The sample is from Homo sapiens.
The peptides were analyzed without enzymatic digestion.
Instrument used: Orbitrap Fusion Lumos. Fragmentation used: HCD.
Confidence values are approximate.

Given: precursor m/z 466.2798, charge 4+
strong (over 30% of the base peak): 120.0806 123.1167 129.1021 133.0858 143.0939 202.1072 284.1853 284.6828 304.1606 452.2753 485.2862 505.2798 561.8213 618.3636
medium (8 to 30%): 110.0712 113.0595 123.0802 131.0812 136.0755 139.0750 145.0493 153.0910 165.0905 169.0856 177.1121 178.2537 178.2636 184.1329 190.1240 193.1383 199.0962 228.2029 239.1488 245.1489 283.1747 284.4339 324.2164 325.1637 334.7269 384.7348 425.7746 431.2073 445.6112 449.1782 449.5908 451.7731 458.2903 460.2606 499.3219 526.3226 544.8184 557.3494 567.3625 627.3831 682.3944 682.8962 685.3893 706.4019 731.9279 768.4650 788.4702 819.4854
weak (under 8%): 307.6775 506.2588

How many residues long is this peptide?
Peptide length = 16 residues.

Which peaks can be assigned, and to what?
110.07: imm. H, 131.08: a2, 304.16: y2, 499.32: b5, 505.28: y8^2, 561.82: y9^2, 618.36: y10^2, 627.38: b6, 682.39: y11^2, 682.90: y11^2 iso1, 731.93: y12^2, 788.47: y13^2

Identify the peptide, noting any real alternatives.
SAKLVQILHRLLADER
Confidence: high, 99%

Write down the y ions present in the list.
y2, y8, y9, y10, y11, y12 and y13.

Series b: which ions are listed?
b5 and b6.

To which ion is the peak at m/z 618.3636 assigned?
At m/z 618.3636: y10^2, corresponding to the last 10 residues (ILHRLLADER), charge 2+.

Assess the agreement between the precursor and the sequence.
+0.2 ppm, based on a calculated m/z of 466.2797.